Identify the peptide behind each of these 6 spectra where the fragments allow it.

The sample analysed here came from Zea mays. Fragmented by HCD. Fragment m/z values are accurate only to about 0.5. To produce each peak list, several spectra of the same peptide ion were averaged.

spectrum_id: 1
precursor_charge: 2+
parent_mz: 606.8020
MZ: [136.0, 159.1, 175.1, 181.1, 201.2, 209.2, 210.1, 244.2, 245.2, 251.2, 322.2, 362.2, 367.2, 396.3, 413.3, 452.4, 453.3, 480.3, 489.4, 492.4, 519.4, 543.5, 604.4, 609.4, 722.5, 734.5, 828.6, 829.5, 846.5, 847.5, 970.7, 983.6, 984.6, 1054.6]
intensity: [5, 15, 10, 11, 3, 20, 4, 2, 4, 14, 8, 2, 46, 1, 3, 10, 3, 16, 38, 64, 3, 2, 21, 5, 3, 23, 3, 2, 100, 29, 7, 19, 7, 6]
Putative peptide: SAAHIEDINSR
How sure: 0.99
Annotated peaks: 159.1 -> b2 | 175.1 -> y1 | 244.2 -> y2-H2O | 245.2 -> y2-NH3 | 367.2 -> b4 | 452.4 -> a5 | 480.3 -> b5 | 489.4 -> y4 | 492.4 -> y8++ | 604.4 -> y5 | 609.4 -> b6 | 828.6 -> y7-H2O | 846.5 -> y7 | 847.5 -> y7 iso1 | 983.6 -> y8 | 984.6 -> y8 iso1 | 1054.6 -> y9

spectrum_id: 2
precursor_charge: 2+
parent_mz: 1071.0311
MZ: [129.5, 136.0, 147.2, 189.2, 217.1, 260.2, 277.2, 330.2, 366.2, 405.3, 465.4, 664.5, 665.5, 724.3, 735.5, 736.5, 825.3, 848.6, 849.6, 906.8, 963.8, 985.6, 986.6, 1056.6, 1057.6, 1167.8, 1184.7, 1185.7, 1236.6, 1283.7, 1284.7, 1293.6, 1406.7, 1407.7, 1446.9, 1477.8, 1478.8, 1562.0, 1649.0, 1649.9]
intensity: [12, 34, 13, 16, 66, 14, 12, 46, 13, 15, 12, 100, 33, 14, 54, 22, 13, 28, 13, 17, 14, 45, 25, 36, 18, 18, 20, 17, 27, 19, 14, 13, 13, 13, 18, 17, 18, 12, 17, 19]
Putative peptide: SEIYSDYVQAHLAPSGYLK
How sure: 0.99
Annotated peaks: 136.0 -> imm. Y | 147.2 -> y1 | 189.2 -> a2 | 217.1 -> b2 | 260.2 -> y2 | 330.2 -> b3 | 405.3 -> y3-H2O | 465.4 -> a4 | 664.5 -> y6 | 665.5 -> y6 iso1 | 735.5 -> y7 | 736.5 -> y7 iso1 | 825.3 -> y15++ | 848.6 -> y8 | 849.6 -> y8 iso1 | 906.8 -> y16++ | 985.6 -> y9 | 986.6 -> y9 iso1 | 1056.6 -> y10 | 1057.6 -> y10 iso1 | 1167.8 -> y11-NH3 | 1184.7 -> y11 | 1185.7 -> y11 iso1 | 1283.7 -> y12 | 1284.7 -> y12 iso1 | 1293.6 -> b11 | 1406.7 -> b12 | 1407.7 -> b12 iso1 | 1446.9 -> y13 | 1477.8 -> b13 | 1478.8 -> b13 iso1 | 1562.0 -> y14 | 1649.0 -> y15 | 1649.9 -> y15 iso1

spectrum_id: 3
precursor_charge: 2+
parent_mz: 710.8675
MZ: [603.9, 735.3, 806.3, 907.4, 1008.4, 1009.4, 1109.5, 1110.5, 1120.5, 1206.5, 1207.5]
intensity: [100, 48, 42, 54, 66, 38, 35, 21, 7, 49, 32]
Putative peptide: TLPTTTASDGTSIR
How sure: 0.90
Annotated peaks: 603.9 -> y12++ | 735.3 -> y7 | 806.3 -> y8 | 907.4 -> y9 | 1008.4 -> y10 | 1009.4 -> y10 iso1 | 1109.5 -> y11 | 1110.5 -> y11 iso1 | 1206.5 -> y12 | 1207.5 -> y12 iso1

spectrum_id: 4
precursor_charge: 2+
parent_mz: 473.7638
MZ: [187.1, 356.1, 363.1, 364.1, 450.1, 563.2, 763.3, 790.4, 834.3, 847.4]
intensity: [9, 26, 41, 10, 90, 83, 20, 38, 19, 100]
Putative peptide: VGNILSSEK
How sure: 0.99
Annotated peaks: 356.1 -> a4 | 363.1 -> y3 | 364.1 -> y3 iso1 | 450.1 -> y4 | 563.2 -> y5 | 790.4 -> y7 | 847.4 -> y8

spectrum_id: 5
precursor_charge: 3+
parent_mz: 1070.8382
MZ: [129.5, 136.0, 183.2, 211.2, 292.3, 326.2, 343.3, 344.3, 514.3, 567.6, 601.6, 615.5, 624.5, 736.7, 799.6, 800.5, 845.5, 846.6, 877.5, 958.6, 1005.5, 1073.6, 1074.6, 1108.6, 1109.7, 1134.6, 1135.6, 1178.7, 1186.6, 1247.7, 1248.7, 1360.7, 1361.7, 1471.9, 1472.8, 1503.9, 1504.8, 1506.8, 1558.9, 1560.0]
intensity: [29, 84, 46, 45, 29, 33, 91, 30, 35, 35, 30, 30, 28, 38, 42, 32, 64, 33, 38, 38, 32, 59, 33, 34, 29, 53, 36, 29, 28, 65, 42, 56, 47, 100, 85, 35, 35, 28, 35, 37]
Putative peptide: STHTGTYEQELLYQ(+0.98)SPSTLDISSETFFK
How sure: 0.80
Runners-up: STHTGTYEQ(+0.98)ELLYQSPSTLDISSETFFK (0.05)
Too few site-determining ions to place the modification firmly.
Species: Zea mays
Annotated peaks, taking the likeliest candidate: 136.0 -> imm. Y | 326.2 -> b3 | 615.5 -> b11-H2O++ | 624.5 -> b11++ | 736.7 -> y13++ | 845.5 -> y7 | 846.6 -> y7 iso1 | 877.5 -> b8 | 958.6 -> y8 | 1005.5 -> b9 | 1073.6 -> y9 | 1074.6 -> y9 iso1 | 1134.6 -> b10 | 1135.6 -> b10 iso1 | 1186.6 -> y10 | 1247.7 -> b11 | 1248.7 -> b11 iso1 | 1360.7 -> b12 | 1361.7 -> b12 iso1 | 1471.9 -> y13 | 1472.8 -> y13 iso1 | 1506.8 -> b13-NH3 | 1558.9 -> y14 | 1560.0 -> y14 iso1

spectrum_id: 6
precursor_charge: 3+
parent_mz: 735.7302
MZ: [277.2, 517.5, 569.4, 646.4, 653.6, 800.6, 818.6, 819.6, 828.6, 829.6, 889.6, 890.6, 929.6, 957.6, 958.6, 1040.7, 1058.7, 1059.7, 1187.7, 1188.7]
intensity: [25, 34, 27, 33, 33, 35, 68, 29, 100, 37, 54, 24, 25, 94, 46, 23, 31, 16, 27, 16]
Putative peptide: RQALVLFETEEAATEALVSK
How sure: 0.90
Annotated peaks: 517.5 -> y5 | 646.4 -> y6 | 653.6 -> a6 | 800.6 -> a7 or y8-H2O | 818.6 -> y8 | 828.6 -> b7 | 829.6 -> b7 iso1 | 889.6 -> y9 | 890.6 -> y9 iso1 | 929.6 -> a8 | 957.6 -> b8 | 958.6 -> b8 iso1 | 1040.7 -> b9-H2O | 1058.7 -> b9 | 1059.7 -> b9 iso1 | 1187.7 -> b10 | 1188.7 -> b10 iso1